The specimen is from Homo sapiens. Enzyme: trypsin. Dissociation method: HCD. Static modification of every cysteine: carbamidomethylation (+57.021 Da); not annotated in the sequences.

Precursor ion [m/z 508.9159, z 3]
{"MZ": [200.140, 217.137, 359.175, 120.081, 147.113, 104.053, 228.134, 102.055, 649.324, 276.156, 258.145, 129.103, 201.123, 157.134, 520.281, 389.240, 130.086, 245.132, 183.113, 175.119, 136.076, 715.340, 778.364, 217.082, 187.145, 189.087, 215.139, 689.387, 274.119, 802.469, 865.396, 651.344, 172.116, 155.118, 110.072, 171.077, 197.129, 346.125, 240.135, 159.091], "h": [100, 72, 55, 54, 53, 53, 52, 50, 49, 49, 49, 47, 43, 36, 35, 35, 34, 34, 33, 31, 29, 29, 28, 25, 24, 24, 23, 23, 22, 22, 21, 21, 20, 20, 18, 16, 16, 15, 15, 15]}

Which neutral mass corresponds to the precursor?
1523.726 Da, where the mass equals 3 times (m/z − 1.00728).

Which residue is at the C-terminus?
That is lysine (K).

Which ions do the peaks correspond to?
ion	m/z
y1 +K	147.11
y2 +E	276.16
y3 +I	389.24
y4 +M	520.28
y5 +E	649.32
y6 +E	778.36
y7 +S	865.40
b2 +NL	228.13
b3 +M	359.18
y1-H2O	129.10
y1-NH3	130.09
y2-H2O	258.15
a2	200.14
internal-ST-H2O	171.08
internal-LS-H2O	183.11
internal-ST	189.09
internal-LS	201.12
internal-SE	217.08
internal-LM-CO	217.14
internal-LM	245.13
internal-SEE	346.13
Imm-E	102.06
Imm-M	104.05

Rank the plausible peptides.
#1 NLMLSTSEEMIEK (confidence 99%)

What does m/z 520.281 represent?
m/z: 520.281 | Ion: y4 | Description: the last 4 residues (MIEK), charge 1+

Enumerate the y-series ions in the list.
y1, y2, y3, y4, y5, y6 and y7.

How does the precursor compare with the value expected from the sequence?
Theory gives m/z 508.9143; the error is then +3.1 ppm.

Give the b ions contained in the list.
b2 and b3.